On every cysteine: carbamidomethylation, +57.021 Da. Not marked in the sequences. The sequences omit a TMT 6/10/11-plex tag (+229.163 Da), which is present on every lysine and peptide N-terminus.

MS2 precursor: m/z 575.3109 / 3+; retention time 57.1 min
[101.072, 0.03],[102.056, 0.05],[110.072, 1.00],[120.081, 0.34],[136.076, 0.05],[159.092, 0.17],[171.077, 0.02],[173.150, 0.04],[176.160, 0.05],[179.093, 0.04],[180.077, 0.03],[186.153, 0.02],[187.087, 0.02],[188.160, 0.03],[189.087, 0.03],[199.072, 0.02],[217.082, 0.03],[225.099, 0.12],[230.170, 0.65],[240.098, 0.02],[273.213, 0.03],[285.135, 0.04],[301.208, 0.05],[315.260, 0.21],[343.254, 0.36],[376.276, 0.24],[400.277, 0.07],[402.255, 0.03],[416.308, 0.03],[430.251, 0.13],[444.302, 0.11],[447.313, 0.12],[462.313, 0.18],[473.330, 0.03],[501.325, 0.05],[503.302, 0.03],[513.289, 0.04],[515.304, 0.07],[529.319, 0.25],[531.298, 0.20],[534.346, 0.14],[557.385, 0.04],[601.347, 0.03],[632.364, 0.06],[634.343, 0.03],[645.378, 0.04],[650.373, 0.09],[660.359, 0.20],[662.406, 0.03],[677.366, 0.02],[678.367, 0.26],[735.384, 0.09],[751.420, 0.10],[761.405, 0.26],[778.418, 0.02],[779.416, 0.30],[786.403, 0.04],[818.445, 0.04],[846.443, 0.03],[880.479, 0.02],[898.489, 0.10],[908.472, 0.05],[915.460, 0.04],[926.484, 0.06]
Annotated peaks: 376.276 -> y(1)+; 447.313 -> y(2)+; 534.346 -> y(3)+; 662.406 -> y(4)+; 343.254 -> b(1)+; 400.277 -> b(2)+; 529.319 -> b(3)+; 660.359 -> b(4)+; 846.443 -> b(5)+; 645.378 -> y(4)-NH3+; 915.460 -> b(6)-H2O+; 315.260 -> a(1)+; 501.325 -> a(3)+; 632.364 -> a(4)+; 818.445 -> a(5)+; 101.072 -> imm(Q); 102.056 -> imm(E); 159.092 -> imm(W); 230.170 -> intact tag
Possible sequences:
  LGEMWSEQSAK, 99%
Molecular formula: C70[13C]8H124N16[15N]2O23S
Calculated monoisotopic mass: 1722.9017 Da
Matched intensity: 39%
Bonds covered: 9 of 10
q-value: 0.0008
Organism: Mus musculus

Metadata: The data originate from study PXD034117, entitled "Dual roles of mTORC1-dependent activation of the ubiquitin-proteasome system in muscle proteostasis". The sample was taken from Mus musculus. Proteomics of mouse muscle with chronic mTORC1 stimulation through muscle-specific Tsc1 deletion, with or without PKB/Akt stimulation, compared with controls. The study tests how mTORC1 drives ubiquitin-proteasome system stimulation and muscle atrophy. Proteins were proteolysed with trypsin. MS instrument: Q Exactive HF.